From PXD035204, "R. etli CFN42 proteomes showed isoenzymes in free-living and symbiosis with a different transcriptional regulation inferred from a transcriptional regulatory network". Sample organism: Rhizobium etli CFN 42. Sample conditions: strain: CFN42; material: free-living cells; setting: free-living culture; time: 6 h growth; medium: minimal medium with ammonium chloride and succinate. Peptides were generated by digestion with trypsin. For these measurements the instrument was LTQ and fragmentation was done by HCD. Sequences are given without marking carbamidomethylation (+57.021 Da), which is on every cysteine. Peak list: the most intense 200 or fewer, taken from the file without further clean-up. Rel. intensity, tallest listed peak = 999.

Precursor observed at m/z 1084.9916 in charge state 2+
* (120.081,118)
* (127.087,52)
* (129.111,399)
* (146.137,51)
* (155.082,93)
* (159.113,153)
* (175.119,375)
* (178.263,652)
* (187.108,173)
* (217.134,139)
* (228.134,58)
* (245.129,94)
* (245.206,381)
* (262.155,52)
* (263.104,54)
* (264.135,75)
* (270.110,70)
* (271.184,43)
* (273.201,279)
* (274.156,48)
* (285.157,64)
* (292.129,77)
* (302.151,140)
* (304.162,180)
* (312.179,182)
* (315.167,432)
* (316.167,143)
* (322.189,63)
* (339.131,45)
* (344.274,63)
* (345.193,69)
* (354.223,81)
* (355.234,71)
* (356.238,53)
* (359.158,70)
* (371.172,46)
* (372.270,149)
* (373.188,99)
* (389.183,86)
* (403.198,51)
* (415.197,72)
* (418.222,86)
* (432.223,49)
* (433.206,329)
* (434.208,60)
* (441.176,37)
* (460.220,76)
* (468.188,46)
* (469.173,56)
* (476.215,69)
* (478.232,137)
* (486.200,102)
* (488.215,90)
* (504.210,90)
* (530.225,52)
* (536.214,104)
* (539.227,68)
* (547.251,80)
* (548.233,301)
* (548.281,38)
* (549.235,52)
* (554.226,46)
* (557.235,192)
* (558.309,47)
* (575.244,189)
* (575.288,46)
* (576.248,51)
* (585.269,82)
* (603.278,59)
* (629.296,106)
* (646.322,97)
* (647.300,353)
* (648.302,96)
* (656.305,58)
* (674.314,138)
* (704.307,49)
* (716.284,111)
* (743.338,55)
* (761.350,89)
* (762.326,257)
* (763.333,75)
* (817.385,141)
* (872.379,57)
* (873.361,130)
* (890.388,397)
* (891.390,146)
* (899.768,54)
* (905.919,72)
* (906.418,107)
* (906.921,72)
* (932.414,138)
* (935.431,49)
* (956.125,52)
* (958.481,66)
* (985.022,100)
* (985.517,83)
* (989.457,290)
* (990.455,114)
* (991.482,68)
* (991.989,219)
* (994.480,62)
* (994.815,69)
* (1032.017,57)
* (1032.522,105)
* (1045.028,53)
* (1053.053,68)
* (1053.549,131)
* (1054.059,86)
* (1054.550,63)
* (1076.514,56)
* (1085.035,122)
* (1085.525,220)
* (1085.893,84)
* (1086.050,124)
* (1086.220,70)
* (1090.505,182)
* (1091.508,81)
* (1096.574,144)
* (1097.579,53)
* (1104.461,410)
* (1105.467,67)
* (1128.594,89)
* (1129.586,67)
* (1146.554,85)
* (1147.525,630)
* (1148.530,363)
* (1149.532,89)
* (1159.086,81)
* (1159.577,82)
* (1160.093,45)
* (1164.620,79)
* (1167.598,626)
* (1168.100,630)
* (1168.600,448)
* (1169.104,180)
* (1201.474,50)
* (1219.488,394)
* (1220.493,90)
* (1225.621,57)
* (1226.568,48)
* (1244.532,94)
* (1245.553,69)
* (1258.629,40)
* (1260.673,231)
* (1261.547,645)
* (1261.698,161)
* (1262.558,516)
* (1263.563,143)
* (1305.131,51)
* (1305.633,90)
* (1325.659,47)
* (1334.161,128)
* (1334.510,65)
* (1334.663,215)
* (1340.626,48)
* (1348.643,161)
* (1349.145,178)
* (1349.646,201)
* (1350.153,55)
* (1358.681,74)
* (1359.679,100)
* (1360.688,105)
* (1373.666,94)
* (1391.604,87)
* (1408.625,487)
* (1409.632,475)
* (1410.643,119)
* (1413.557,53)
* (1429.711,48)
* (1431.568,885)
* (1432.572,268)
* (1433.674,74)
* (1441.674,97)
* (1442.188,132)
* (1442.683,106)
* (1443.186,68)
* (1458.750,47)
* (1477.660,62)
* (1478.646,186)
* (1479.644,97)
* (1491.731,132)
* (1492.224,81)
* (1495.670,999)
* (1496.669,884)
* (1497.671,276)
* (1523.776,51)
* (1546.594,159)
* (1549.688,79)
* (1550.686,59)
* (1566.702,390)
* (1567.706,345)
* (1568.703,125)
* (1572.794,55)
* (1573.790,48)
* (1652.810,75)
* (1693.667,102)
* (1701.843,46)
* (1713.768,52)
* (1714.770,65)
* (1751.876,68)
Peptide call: VSDGPFASFNGTVQDVDEER (confidence 99%)
Elemental formula: C92H137N25O36
Calculated monoisotopic mass: 2167.9658 Da
Mass error: +1.3 ppm
Intensity explained: 37%
Protein: Transcription termination/antitermination protein NusG (nusG, Q2K9M9)
Protein positions: 131-150
Precursor neutral mass: 2167.969 Da
Order taken from the database: V1-S2, D3-G4, F9-N10
Ions assigned: 120.081 is immonium F | 127.087 is internal GP-28 | 155.082 is internal GP | 159.113 is a(2) | 175.119 is y(1) | 187.108 is b(2) | 217.134 is internal PF-28 | 228.134 is internal VQ | 245.129 is internal PF | 270.110 is internal DGP | 302.151 is internal GPF | 304.162 is y(2) | 316.167 is internal PFA | 359.158 is b(4) | 373.188 is internal GPFA | 403.198 is internal PFAS | 415.197 is y(3)-18 | 433.206 is y(3) | 434.208 is y(3) isotope | 530.225 is y(4)-18 | 548.233 is y(4) | 549.235 is y(4) isotope | 575.288 is a(6) | 585.269 is b(6)-18 | 603.278 is b(6) | 629.296 is y(5)-18 | 646.322 is a(7) | 647.300 is y(5) | 648.302 is y(5) isotope | 656.305 is b(7)-18 | 674.314 is b(7) | 743.338 is b(8)-18 | 761.350 is b(8) | 762.326 is y(6) | 763.333 is y(6) isotope | 872.379 is y(7)-18 | 873.361 is y(7)-17 | 890.388 is y(7) | 891.390 is y(7) isotope | 905.919 is y(16)^2 | 906.418 is y(16)^2 isotope | 906.921 is y(16)^2 2nd isotope | 989.457 is y(8) | 990.455 is y(8) isotope | 1090.505 is y(9) | 1091.508 is y(9) isotope | 1147.525 is y(10) | 1148.530 is y(10) isotope | 1149.532 is y(10) 2nd isotope | 1244.532 is y(11)-17 | 1391.604 is y(12)-17 | 1477.660 is y(13)-18 | 1478.646 is y(13)-17 | 1479.644 is y(13)-17 isotope | 1495.670 is y(13) | 1496.669 is y(13) isotope | 1497.671 is y(13) 2nd isotope | 1549.688 is y(14)-17 | 1550.686 is y(14)-17 isotope | 1566.702 is y(14) | 1567.706 is y(14) isotope | 1568.703 is y(14) 2nd isotope | 1713.768 is y(15) | 1714.770 is y(15) isotope